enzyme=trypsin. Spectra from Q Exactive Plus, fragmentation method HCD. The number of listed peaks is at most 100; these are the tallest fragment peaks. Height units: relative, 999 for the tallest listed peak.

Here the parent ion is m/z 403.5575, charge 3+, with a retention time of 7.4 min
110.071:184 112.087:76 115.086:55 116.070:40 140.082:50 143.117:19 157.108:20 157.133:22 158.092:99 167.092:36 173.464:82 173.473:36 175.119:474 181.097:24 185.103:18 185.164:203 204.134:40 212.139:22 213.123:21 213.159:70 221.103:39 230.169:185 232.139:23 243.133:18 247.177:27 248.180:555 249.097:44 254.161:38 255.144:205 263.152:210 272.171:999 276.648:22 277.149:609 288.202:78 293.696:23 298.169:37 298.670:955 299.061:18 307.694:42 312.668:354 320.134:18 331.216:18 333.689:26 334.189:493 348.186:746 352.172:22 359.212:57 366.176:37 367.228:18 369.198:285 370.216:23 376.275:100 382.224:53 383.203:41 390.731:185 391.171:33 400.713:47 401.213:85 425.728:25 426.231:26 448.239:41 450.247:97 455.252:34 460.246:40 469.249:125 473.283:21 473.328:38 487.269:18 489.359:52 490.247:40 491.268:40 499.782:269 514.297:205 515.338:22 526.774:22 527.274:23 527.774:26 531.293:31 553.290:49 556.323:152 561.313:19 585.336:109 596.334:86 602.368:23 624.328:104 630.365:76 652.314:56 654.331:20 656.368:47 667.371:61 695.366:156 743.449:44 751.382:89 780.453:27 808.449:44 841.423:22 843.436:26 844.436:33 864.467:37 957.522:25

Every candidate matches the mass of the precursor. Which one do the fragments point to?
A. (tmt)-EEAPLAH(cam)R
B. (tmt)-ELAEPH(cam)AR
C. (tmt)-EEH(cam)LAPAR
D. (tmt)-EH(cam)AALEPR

D, sequence (tmt)-EH(cam)AALEPR. Totals of matched b and y ions: 5 for A, 3 for B, 3 for C and 16 for D.

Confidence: 0.90
Assigned peaks: 110.071 -> Imm-H; 112.087 -> Imm-R-NH3; 157.108 -> y1-H2O; 158.092 -> y1-NH3; 175.119 -> y1; 230.169 -> tag ion; 243.133 -> internal LE; 254.161 -> y2-H2O; 255.144 -> y2-NH3; 272.171 -> y2; 277.149 -> b2 2+; 312.668 -> b3 2+; 331.216 -> a1; 348.186 -> b4 2+; 359.212 -> b1; 383.203 -> y3-H2O; 401.213 -> y3; 425.728 -> y7 2+; 426.231 -> y7 2+ 13C; 450.247 -> internal H(cam)AAL; 460.246 -> b6-H2O 2+; 469.249 -> b6 2+; 514.297 -> y4; 553.290 -> b2; 585.336 -> y5; 596.334 -> a3; 624.328 -> b3; 656.368 -> y6; 667.371 -> a4; 695.366 -> b4; 780.453 -> a5; 808.449 -> b5